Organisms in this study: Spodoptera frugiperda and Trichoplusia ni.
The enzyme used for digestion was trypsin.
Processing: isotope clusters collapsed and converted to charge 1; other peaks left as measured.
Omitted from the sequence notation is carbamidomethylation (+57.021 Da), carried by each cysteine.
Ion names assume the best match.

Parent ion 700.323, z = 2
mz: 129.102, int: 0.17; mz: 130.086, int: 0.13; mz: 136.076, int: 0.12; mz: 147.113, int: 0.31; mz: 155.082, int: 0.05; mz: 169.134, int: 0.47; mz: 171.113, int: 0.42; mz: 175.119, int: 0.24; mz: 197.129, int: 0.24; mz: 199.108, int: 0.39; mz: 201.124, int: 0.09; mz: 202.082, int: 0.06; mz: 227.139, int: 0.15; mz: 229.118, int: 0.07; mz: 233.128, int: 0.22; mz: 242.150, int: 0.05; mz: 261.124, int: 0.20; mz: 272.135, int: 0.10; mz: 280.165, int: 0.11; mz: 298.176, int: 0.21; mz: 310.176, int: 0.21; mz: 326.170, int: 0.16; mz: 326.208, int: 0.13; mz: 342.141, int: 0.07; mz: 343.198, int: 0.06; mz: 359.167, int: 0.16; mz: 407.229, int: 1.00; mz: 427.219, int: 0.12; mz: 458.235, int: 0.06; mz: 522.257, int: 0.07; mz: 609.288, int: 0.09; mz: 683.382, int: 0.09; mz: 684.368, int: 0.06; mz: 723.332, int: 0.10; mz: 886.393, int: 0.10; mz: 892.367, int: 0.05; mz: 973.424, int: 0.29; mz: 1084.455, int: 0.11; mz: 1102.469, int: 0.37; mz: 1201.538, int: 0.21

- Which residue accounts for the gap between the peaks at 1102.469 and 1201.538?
  The spacing comes out at 99.069. That corresponds to valine (V), residue mass 99.068.

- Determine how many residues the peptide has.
  Number of residues: 12.

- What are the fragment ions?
  147.113 (y_1 +K) | 310.176 (y_2 +Y) | 407.229 (y_3 +P) | 522.257 (y_4 +D) | 609.288 (y_5 +S) | 723.332 (y_6 +N) | 886.393 (y_7 +Y) | 973.424 (y_8 +S) | 1102.469 (y_9 +E) | 1201.538 (y_10 +V) | 199.108 (b_2 +TP) | 298.176 (b_3 +V) | 427.219 (b_4 +E) | 129.102 (y_1-H2O) | 130.086 (y_1-NH3) | 1084.455 (y_9-H2O) | 280.165 (b_3-H2O) | 171.113 (a_2) | 169.134 (int. PV-CO) | 197.129 (int. PV) | 201.124 (int. VE-CO) | 202.082 (int. NS) | 229.118 (int. VE) | 233.128 (int. PY-CO) | 261.124 (int. PY) | 326.170 (int. PVE) | 136.076 (Imm-Y)

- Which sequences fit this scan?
  TPVESYNSDPYK
Confidence: almost certain

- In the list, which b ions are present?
  b2, b3 and b4.